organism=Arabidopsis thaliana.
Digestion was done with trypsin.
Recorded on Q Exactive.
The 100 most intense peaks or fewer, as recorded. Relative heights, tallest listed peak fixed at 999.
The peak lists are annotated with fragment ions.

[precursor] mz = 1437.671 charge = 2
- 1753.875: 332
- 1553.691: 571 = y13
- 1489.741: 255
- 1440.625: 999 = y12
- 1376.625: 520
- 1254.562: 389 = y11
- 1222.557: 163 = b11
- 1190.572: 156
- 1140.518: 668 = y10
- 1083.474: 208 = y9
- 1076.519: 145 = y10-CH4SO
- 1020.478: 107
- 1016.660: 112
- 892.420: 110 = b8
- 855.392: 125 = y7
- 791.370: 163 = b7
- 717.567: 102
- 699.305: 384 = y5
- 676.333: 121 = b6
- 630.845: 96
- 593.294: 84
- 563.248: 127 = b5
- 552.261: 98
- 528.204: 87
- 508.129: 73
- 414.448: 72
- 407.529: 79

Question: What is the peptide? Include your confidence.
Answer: TFNEALDTTQTVIWNGPMGVFEM(+15.99)EK
How sure: 0.99
Other candidates: none close

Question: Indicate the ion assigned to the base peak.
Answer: You are looking at y12 at m/z 1440.625, which corresponds to the last 12 residues (WNGPMGVFEMEK), charge 1+.

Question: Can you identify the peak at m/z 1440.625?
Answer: That's y12 at m/z 1440.625, in other words the last 12 residues (WNGPMGVFEMEK), charge 1+.

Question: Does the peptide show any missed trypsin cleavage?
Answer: No.